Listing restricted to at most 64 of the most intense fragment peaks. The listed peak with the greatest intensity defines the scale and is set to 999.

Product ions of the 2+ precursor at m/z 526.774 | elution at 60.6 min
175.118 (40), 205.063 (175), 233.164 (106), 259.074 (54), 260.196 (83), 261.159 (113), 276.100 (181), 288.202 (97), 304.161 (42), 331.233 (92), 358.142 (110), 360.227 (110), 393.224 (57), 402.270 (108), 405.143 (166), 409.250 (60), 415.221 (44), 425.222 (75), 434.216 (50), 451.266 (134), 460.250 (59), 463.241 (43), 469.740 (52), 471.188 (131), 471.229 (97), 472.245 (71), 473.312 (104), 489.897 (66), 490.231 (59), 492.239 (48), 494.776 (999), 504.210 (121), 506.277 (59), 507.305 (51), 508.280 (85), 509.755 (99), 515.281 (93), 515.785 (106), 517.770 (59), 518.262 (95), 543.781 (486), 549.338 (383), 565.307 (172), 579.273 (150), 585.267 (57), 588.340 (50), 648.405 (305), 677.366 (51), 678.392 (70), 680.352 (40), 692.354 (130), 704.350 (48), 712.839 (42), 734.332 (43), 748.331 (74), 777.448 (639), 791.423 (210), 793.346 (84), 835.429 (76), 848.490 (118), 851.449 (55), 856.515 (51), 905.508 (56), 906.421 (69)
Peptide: M(+15.99)GAEVFAALK, probability 99%
Modifications: oxidation on M1; Matched intensity: 47%; Cleavages seen: 8 of 9; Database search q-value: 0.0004
Peak labels:
- 260.196: y2
- 331.233: y3
- 402.270: y4
- 549.338: y5
- 648.405: y6
- 777.448: y7
- 848.490: y8
- 905.508: y9
- 205.063: b2
- 276.100: b3
- 405.143: b4
- 504.210: b5
- 793.346: b8
- 494.776: precursor-CH4SO²⁺
- 517.770: precursor-H2O²⁺
- 518.262: precursor-NH3²⁺

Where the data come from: Digestion protease: trypsin. Instrument: LTQ Orbitrap Velos; fragmentation: CID.